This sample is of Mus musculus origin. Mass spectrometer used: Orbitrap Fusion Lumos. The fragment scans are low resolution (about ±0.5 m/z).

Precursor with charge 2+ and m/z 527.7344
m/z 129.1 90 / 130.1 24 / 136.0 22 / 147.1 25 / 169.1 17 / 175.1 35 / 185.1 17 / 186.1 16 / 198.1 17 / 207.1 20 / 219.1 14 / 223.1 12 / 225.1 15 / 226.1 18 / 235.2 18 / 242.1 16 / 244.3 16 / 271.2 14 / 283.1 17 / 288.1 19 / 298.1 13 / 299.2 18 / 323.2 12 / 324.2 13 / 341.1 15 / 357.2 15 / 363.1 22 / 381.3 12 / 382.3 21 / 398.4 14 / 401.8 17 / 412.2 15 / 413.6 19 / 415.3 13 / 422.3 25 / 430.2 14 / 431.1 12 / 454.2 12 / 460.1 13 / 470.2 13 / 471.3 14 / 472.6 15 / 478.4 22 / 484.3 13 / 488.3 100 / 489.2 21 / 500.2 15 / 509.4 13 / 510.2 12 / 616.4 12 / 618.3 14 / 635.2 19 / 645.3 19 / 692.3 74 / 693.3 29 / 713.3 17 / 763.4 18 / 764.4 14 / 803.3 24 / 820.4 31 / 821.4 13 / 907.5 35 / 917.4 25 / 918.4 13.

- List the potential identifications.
  M(+15.99)SQGFPSER
Certainty: secure, 99%

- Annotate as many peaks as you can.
    488.3 y4
  692.3 y6
  907.5 y8
  175.1 y1
  820.4 y7
  693.3 y6 M+1
  803.3 y7-17
  363.1 b3
  489.2 y4 M+1
  207.1 a2
  635.2 y5
  235.2 b2
  471.3 y4-17
  618.3 y5-17
  821.4 y7 M+1
  470.2 y4-18
  454.2 y8^2